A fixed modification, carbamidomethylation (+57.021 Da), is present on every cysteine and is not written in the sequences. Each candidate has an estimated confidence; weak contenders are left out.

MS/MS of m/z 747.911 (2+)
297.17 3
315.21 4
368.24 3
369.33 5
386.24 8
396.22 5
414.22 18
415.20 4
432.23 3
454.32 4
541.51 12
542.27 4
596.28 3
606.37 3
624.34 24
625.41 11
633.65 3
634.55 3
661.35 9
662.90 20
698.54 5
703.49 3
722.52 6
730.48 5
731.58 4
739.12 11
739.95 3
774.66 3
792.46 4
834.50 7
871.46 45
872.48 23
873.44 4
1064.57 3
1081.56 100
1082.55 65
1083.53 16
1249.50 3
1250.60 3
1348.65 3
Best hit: VAGGEPLPITQGEVK
P(correct): 99%
Runners-up: n/a
Monoisotopic mass: 1493.8090 Da | Explained intensity: 83% | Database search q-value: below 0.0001 | Measured neutral mass: 1493.807 Da
Ion assignments:
386.24: a5
396.22: b5-H2O
414.22: b5
432.23: y4
541.51: y10++
596.28: a7
606.37: b7-H2O
624.34: b7
625.41: b7 M+1
634.55: y12++
661.35: y6
662.90: y13++
698.54: y14++
703.49: b8-H2O
739.12: parent-H2O++
834.50: b9
871.46: y8
872.48: y8 M+1
1064.57: y10-NH3
1081.56: y10
1082.55: y10 M+1
1249.50: b13
1348.65: b14

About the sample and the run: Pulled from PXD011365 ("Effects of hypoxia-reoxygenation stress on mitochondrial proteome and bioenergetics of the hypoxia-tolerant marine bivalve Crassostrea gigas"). Sample: Magallana gigas. Experimental condition: material: gill mitochondria; extract: phosphoprotein-enriched mitochondrial proteins. Proteins were proteolysed with trypsin. Fragment m/z values are accurate only to about 0.5.